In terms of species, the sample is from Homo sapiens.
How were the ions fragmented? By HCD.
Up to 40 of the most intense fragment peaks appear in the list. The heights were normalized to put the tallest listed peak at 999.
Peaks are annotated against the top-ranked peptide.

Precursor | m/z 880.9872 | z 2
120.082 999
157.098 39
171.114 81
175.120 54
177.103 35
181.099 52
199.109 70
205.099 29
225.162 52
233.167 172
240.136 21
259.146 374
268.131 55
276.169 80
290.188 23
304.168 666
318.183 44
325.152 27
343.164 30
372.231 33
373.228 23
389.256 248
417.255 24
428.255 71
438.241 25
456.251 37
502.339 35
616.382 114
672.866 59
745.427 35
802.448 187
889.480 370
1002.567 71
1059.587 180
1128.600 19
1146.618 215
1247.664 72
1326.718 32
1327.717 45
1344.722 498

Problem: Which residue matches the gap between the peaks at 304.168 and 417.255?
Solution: Difference 113.087, in line with leucine or isoleucine (L/I) (residue mass 113.084).

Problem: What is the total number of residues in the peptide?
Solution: Length: 17 residues.

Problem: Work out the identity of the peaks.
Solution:
immonium F: 120.082
b2: 157.098
int GL: 171.114
y1: 175.120
int GF-CO: 177.103
int PT-H2O: 181.099
int PT: 199.109
int GF: 205.099
y2: 276.169
b3: 304.168
int GFI: 318.183
int PTSG: 343.164
y3-NH3: 372.231
y3: 389.256
b4: 417.255
int PTSGL: 456.251
y4: 502.339
y5: 616.382
y13²⁺: 672.866
y6: 745.427
y7: 802.448
y8: 889.480
y9: 1002.567
y10: 1059.587
y11-H2O: 1128.600
y11: 1146.618
y12: 1247.664
y13-H2O: 1326.718
y13-H2O iso1: 1327.717
y13: 1344.722

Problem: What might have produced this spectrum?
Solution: VGFIPTSGLSGENLITR
Confidence: very high
Could also be: none

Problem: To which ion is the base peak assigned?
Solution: m/z 120.082, ion immonium F, the immonium ion of phenylalanine.

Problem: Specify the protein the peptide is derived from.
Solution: HBS1-like protein (HBS1L, Q9Y450), residues 439 to 455.

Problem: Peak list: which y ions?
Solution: y1, y2, y3, y4, y5, y6, y7, y8, y9, y10, y11, y12 and y13.

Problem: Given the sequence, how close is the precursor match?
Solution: The theoretical value, m/z 880.9807, yields a relative error of +7.4 ppm.